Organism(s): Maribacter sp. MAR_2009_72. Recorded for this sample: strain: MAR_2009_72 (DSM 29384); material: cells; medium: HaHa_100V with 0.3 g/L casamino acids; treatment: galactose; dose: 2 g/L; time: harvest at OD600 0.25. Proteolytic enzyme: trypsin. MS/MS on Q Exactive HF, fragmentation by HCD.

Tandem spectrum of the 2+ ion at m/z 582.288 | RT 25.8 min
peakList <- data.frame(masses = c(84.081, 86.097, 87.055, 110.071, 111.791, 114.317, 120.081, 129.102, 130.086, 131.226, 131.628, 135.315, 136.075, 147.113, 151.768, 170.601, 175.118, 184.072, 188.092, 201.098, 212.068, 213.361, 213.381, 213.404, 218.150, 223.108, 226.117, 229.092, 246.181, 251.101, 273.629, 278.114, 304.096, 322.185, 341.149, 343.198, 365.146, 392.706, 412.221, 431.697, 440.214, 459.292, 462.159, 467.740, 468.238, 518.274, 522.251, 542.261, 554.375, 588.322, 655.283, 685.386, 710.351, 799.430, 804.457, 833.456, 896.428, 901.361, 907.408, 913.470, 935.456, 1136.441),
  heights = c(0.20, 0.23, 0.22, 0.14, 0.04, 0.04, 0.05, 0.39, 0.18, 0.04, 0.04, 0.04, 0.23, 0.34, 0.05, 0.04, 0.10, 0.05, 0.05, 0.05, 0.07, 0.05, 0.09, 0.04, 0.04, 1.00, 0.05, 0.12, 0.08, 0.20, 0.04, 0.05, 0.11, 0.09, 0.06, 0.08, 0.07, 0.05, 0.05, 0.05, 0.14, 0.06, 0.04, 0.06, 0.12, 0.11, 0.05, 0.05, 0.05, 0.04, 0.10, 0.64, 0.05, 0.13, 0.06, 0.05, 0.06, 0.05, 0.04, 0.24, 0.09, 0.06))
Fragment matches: y1 +K at 147.113 | y2 +V at 246.181 | y4 +NV at 459.292 | y6 +PE at 685.386 | y6++ at 343.198 | y7 +N at 799.430 | y8 +N at 913.470 | b2 +SY at 251.101 | b3 +N at 365.146 | y1-H2O at 129.102 | y1-NH3 at 130.086 | b4-NH3 at 462.159 | b8-NH3 at 901.361 | a2 at 223.108 | int(NN-CO) at 201.098 | int(NN) at 229.092 | int(YN) at 278.114 | int(PENV) at 440.214 | imm. K-NH3 at 84.081 | imm. N at 87.055 | imm. Y at 136.075
Match: SYNNPENVVK (99%)
Modified residues: none
Bonds covered: 6 of 9
Observed mass: 1162.561 Da
Order taken from the database: S1-Y2, P5-E6, N7-V8